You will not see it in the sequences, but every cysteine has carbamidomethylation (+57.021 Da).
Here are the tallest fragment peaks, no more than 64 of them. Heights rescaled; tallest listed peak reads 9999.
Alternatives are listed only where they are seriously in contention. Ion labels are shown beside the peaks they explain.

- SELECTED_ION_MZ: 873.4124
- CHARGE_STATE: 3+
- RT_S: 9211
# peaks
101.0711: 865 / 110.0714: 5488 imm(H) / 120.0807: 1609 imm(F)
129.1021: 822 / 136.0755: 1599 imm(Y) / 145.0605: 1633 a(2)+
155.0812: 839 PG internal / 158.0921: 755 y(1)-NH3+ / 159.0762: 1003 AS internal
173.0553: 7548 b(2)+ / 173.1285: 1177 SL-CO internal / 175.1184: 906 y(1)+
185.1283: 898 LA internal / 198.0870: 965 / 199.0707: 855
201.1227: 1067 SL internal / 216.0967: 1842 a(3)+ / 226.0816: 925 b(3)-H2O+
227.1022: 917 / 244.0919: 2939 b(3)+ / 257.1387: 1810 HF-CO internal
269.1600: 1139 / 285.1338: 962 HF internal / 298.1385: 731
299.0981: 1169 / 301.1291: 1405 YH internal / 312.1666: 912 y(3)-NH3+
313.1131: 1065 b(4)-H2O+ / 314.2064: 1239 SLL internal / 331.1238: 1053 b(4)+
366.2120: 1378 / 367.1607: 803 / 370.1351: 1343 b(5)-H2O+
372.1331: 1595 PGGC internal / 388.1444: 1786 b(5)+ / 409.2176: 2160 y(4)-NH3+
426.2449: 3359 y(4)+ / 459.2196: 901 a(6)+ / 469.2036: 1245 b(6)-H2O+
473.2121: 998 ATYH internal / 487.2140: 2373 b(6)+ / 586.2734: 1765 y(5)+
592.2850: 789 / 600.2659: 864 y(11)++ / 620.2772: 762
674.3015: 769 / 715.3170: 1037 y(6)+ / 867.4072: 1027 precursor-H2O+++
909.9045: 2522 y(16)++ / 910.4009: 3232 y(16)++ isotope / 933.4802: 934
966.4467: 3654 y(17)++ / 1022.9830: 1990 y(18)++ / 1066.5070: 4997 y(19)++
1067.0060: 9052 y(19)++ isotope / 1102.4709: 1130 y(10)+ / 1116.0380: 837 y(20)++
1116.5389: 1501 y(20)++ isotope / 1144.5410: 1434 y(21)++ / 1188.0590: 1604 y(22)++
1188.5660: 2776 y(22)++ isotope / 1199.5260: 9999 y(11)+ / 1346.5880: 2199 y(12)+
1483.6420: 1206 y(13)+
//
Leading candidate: DGASGVSLLATYHFPGGCIECPPGR
Posterior probability: 99%
PTMs: only the fixed ones | Theoretical neutral mass: 2617.2053 Da | Precursor mass error: +3.8 ppm | Cleavages seen: 16 of 24 | Protein match: Bm9021 (Bm1_13015, A0A0J9XNX4) | Observed mass: 2617.215 Da

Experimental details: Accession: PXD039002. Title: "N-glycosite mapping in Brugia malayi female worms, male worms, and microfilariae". Sample origin: Brugia malayi. Experimental condition: material: whole worms; time: adult male; treatment: PNGase F deglycosylation in 18O water; extract: total tryptic peptides (no enrichment). Digest: trypsin. MS used: Q Exactive.